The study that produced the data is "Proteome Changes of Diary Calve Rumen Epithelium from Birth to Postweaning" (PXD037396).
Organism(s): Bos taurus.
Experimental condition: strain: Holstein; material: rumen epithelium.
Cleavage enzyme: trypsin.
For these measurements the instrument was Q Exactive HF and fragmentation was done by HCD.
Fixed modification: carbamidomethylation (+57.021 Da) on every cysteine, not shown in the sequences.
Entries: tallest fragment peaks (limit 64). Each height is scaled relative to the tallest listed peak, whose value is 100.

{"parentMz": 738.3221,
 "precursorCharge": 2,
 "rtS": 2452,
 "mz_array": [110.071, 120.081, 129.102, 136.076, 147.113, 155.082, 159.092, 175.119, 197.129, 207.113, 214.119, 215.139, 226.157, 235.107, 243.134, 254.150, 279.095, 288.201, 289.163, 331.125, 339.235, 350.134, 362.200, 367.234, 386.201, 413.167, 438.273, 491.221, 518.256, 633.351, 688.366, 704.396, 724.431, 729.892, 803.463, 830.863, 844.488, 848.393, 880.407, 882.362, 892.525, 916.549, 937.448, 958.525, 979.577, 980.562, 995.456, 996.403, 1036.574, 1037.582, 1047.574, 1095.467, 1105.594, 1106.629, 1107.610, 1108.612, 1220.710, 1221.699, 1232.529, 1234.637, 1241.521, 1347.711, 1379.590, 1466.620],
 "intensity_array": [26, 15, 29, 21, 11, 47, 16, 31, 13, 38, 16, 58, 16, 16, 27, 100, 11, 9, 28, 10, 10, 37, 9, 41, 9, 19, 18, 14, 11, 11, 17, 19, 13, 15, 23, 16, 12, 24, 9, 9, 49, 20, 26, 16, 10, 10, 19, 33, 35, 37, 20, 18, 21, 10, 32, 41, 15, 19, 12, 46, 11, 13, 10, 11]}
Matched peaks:
ion	m/z
y1	147.113
y4	518.256
y6	688.366
y7	848.393
y8	995.456
y10	1241.521
b2	235.107
b3	350.134
y1-H2O	129.102
y3-NH3	386.201
a2	207.113
Imm-F	120.081
Imm-Y	136.076
Top candidate: AYDMFCGLDQQK (confidence 0.99)
Mass error: +5.1 ppm
Neutral mass: 1474.630 Da
Order not fixed by the main ion series: A1-Y2, G7-L8, D9-Q11
Probable second peptide in the scan: EIVNVGHSFHVNFEDSDNR, 3+, precursor 739.01. Ions: y1 175.119, b2 243.134, y2 289.163, y4 491.221, y7 882.362, y8 996.403, y9 1095.467, y10 1232.529, y11 1379.590, y12 1466.620